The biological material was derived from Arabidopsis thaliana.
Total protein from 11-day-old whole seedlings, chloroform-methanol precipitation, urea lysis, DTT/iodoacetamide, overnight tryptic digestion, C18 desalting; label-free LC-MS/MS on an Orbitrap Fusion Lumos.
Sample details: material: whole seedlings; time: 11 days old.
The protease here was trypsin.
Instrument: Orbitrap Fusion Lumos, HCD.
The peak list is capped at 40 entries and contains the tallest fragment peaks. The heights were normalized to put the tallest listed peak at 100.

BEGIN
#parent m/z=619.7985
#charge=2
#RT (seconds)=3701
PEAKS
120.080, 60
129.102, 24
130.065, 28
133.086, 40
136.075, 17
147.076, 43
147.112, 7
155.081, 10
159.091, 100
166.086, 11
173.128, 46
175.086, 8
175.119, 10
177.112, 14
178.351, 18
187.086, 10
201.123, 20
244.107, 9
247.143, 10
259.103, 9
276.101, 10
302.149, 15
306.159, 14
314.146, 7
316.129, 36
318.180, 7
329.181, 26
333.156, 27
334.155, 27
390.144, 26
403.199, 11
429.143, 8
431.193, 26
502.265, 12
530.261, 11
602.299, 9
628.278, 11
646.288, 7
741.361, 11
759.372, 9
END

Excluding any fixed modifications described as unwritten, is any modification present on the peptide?
No modification to report.

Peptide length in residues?
It contains 11 residues.

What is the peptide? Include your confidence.
SIQMEGLFWGA
Confidence in the match: 99%
Could also be: none found

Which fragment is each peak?
imm(F): 120.08
y2: 147.08
imm(W): 159.09
a2: 173.13
b2: 201.12
int(WG): 244.11
int(FW-CO): 306.16
int(GLF): 318.18
b3: 329.18
y3: 333.16
int(FW): 334.16
int(MEGL): 431.19
b6-H2O: 628.28
b6: 646.29
b7-H2O: 741.36
b7: 759.37

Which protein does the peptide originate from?
Elongation factor 1-delta 1 (At1g30230, P48006), residues 167 to 177; number of other genes with the same peptide: 9.

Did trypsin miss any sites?
None were missed.

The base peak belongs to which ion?
Peak m/z 159.091 -> imm(W): the immonium ion of tryptophan.